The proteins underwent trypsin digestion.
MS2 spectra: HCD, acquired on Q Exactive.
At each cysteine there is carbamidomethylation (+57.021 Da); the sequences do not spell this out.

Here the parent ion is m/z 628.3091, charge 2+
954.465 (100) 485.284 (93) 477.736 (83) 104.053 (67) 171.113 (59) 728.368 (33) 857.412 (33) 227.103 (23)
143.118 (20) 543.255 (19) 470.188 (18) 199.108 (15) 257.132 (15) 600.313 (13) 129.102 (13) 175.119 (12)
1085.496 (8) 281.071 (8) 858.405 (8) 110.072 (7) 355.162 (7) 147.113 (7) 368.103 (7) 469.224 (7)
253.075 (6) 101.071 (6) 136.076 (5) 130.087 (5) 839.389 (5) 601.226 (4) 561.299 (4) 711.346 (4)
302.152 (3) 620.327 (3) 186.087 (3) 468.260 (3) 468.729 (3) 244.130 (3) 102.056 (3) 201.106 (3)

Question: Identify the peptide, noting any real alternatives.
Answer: VAMPEQDPNVR, probability 0.99

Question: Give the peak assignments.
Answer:
101.07: imm. Q
102.06: imm. E
104.05: imm. M
143.12: a2
171.11: b2
175.12: y1
199.11: internal PE-CO
227.10: internal PE
302.15: b3
355.16: internal PEQ
468.26: y4-NH3
468.73: y8-H2O 2+
469.22: y8-NH3 2+
470.19: internal PEQD
477.74: y8 2+
485.28: y4
543.26: y9 2+
600.31: y5
711.35: y6-NH3
728.37: y6
857.41: y7
954.47: y8
1085.50: y9